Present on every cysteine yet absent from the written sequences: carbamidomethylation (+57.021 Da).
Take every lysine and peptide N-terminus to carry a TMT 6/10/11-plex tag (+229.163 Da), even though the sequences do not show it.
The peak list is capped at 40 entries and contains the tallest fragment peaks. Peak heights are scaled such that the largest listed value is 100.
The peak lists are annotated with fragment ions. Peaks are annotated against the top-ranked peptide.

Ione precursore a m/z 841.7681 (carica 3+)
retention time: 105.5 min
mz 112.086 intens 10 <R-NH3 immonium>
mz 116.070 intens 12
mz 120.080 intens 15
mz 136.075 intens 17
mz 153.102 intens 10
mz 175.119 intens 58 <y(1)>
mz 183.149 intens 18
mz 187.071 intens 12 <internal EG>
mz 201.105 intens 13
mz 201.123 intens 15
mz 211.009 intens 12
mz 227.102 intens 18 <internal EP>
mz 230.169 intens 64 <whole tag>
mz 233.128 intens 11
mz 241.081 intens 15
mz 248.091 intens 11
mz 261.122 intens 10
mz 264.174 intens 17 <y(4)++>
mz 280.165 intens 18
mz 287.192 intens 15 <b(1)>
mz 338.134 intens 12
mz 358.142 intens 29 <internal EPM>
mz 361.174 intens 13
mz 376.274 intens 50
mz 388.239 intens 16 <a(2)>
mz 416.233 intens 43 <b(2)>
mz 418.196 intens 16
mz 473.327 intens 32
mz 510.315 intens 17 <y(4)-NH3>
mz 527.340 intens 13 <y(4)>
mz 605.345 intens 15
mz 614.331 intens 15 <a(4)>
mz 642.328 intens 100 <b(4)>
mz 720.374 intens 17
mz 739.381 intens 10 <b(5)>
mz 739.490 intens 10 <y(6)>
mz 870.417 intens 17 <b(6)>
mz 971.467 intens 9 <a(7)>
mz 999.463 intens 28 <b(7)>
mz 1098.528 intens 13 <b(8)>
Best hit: GEPEPMEVEEGELEIVPVRR, 99%
Mods: only the fixed ones; From protein: Nuclear cap-binding protein subunit 3 (NCBP3, Q53F19); Location: 35-54; Organism: Homo sapiens

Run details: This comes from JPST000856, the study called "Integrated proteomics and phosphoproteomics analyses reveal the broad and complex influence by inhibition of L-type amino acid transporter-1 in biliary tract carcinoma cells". The sample was obtained from Homo sapiens. Sample details: strain: KKU-213; material: biliary tract cancer cells; extract: whole proteome. Proteins were proteolysed with trypsin. Instrument used: Q Exactive.